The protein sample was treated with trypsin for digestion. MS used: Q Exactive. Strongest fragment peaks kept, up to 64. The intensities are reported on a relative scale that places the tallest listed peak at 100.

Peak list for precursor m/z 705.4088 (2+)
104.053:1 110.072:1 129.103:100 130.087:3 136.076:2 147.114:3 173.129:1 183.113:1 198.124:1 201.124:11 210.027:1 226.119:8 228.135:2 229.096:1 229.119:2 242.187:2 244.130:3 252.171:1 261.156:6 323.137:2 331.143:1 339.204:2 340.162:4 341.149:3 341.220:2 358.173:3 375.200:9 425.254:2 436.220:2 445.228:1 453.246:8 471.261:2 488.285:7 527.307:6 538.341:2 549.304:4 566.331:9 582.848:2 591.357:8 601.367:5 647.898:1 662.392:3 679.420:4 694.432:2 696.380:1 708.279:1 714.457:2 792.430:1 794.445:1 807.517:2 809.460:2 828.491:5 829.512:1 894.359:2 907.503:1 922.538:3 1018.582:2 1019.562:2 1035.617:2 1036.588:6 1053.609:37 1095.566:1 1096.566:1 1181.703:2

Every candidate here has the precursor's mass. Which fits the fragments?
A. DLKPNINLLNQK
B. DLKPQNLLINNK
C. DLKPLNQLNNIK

DLKPQNLLINNK, listed as B. The counts of b and y ions that match are 7 for A, 16 for B and 12 for C.

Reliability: 0.99
Peaks accounted for:
y_1-H2O+: 129.10
y_1-NH3+: 130.09
y_1+: 147.11
PQ-CO internal: 198.12
a_2+: 201.12
PQ internal: 226.12
NL internal: 228.14
NN internal: 229.10
b_2+: 229.12
LK internal: 242.19
y_2-NH3+: 244.13
y_2+: 261.16
b_3-H2O+: 339.20
PQN internal: 340.16
NLL internal: 341.22
y_3-NH3+: 358.17
y_3+: 375.20
PQNL internal: 453.25
y_4-NH3+: 471.26
y_4+: 488.29
y_9++: 527.31
b_10-H2O++: 566.33
y_10-NH3++: 582.85
y_10++: 591.36
y_5+: 601.37
y_11++: 647.90
PQNLLI internal: 679.42
y_6+: 714.46
b_7-NH3+: 792.43
b_7+: 809.46
y_7+: 828.49
b_8+: 922.54
b_9+: 1035.62
y_9-NH3+: 1036.59
y_9+: 1053.61
y_10+: 1181.70